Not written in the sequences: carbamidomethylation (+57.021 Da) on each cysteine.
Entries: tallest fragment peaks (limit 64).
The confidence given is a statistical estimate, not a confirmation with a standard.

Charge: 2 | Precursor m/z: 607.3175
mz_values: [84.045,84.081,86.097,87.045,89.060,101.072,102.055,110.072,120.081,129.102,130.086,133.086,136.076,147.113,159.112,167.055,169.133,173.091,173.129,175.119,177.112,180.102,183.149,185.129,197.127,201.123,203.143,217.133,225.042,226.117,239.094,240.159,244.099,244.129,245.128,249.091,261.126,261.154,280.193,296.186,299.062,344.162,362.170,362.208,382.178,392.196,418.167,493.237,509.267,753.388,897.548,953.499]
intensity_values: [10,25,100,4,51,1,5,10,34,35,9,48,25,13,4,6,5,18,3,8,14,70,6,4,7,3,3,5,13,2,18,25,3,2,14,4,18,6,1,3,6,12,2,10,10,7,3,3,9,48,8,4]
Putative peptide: IM(+15.99)TVPFFTNK
Certainty: 0.99
PTMs: oxidation on M2; Formula: C57H88N12O15S; Monoisotopic mass: 1212.6213 Da; Backbone bonds with an ion: 7 of 9; Order not shown by the fragments: I1-M2, P5-F6
Identified fragments:
147.113  y_1
261.154  y_2
362.208  y_3
509.267  y_4
753.388  y_6
261.126  b_2
362.170  b_3
129.102  y_1-H2O
130.086  y_1-NH3
244.129  y_2-NH3
197.127  b_2-CH4SO
344.162  b_3-H2O
392.196  int PFF
84.081  K-NH3 immonium
86.097  L/I immonium
120.081  F immonium

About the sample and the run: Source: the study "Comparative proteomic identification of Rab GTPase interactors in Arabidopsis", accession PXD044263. The sample was prepared from Arabidopsis thaliana. Sample details: strain: Col-0; material: roots; treatment: naphthyl acetic acid; dose: 5 µM; time: 3 days after treatment (17 days growth); medium: 0.3x Murashige and Skoog, 1% sucrose, liquid; extract: anti-GFP co-immunoprecipitation of crosslinked microsomes. Protease used: trypsin. The experiment used Q Exactive as its mass spectrometer.